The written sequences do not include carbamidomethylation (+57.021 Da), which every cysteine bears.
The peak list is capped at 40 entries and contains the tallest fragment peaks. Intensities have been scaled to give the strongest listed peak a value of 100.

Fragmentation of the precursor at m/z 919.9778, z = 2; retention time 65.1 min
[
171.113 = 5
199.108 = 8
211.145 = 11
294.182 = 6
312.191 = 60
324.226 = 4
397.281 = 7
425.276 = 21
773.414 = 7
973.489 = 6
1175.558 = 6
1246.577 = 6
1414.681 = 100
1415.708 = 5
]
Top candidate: TPLLPAASDAEPLSTAER (90%)
Mods: none
Molecular formula: C79H131N21O29
Mass error: -0.6 ppm
Share of listed intensity explained: 96%
Backbone bonds with an ion: 6 of 17
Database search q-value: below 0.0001
Measured neutral mass: 1837.941 Da
Labelled peaks: y7 773.414; y9 973.489; y11 1175.558; y14 1414.681; b2 199.108; b3 312.191; b4 425.276; b3-H2O 294.182; a2 171.113; a4 397.281; internal PL 211.145; internal PLL 324.226

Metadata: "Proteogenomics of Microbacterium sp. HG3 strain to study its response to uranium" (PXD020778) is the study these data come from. The analysed material came from Microbacterium sp. Recorded for this sample: strain: HG3. Protease for the digest: trypsin. Data were collected on Q Exactive HF.